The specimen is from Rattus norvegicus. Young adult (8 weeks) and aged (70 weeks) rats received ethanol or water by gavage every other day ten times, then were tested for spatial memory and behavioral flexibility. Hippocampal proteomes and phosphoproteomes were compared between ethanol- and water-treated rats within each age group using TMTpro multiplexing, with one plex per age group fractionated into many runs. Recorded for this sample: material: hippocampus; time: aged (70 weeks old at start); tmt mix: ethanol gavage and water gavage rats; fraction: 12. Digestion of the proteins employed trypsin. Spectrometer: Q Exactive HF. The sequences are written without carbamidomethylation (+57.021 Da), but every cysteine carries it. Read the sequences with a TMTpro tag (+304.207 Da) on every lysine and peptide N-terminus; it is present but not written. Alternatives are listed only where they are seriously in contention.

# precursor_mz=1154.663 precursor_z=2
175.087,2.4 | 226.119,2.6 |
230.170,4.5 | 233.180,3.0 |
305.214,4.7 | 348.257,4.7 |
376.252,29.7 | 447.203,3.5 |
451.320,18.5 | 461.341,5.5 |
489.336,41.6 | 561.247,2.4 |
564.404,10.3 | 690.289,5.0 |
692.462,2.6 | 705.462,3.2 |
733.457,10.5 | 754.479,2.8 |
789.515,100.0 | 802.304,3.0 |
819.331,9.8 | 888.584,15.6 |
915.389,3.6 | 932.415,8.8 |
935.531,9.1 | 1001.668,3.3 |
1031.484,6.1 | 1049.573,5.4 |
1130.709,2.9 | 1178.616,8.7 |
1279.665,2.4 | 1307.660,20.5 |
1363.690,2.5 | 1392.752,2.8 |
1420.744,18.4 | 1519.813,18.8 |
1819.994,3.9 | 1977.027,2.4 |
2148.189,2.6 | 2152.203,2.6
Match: ALPFW[Oxidation]NEEIVPQIK
Reliability: fairly high
Competing matches: nothing close
Modified residues: oxidation on W5
Elemental formula: C97[13C]14H172N20[15N]4O28
Calculated mass: 2307.3124 Da
Bonds covered: 12 of 13
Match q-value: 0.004
Source protein: Phosphoglycerate mutase 1 (Pgam1, P25113)
Residues: 163-176
Ions assigned:
- 226.119: internal PQ
- 305.214: whole tag
- 348.257: a(1)
- 376.252: b(1)
- 447.203: internal PFW[Oxidation]
- 451.320: y(1)
- 461.341: a(2)
- 489.336: b(2)
- 561.247: internal PFW[Oxidation]N
- 564.404: y(2)
- 690.289: internal PFW[Oxidation]NE
- 692.462: y(3)
- 705.462: a(4)
- 733.457: b(4)
- 789.515: y(4)
- 819.331: internal PFW[Oxidation]NEE
- 888.584: y(5)
- 935.531: b(5)
- 1001.668: y(6)
- 1049.573: b(6)
- 1130.709: y(7)
- 1178.616: b(7)
- 1279.665: a(8)
- 1307.660: b(8)
- 1392.752: a(9)
- 1420.744: b(9)
- 1519.813: b(10)
- 1819.994: y(12)